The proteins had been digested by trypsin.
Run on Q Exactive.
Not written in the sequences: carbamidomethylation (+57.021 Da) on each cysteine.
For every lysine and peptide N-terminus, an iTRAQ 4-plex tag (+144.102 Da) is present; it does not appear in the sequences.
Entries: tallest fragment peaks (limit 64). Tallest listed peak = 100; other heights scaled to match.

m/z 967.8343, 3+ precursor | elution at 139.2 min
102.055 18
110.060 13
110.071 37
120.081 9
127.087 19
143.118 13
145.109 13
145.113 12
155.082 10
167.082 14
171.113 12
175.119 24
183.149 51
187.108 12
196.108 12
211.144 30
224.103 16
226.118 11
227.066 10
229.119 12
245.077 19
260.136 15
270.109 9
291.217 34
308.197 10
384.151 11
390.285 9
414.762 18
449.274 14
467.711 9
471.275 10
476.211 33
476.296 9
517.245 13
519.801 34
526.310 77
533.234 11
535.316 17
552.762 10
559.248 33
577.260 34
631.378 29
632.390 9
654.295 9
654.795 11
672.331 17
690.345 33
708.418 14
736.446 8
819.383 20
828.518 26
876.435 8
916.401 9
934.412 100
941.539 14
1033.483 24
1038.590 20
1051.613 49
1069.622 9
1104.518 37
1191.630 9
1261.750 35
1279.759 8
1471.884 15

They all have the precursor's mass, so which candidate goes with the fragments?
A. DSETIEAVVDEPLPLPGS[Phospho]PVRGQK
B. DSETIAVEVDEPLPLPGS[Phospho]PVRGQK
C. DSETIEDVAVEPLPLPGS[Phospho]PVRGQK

Answer: C, DSETIEDVAVEPLPLPGS[Phospho]PVRGQK. Matched b and y ions per candidate: 10 for A, 9 for B and 13 for C.

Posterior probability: 0.99
Peak annotations: 934.412 b7; 526.310 y9-H3PO4²⁺; 183.149 int. PL-CO; 1051.613 y9-H3PO4; 1104.518 b9; 1261.750 y11-H3PO4; 291.217 y1; 577.260 b4; 690.345 b5; 476.211 b3; 559.248 b4-H2O; 211.144 int. PL; 631.378 y11-H3PO4²⁺; 828.518 y6; 1033.483 b8; 819.383 b6; 245.077 int. ED; 127.087 int. PG-CO; 414.762 y6²⁺; 102.055 imm. E; 672.331 b5-H2O; 260.136 b1; 1471.884 y13-H3PO4; 449.274 y7-H3PO4²⁺; 143.118 int. VA-CO; 145.109 whole tag; 229.119 int. VE; 171.113 int. VA; 308.197 int. PLP; 227.066 int. ED-H2O; 155.082 int. PG; 476.296 y3; 632.390 y4; 916.401 b7-H2O; 736.446 y13-H3PO4²⁺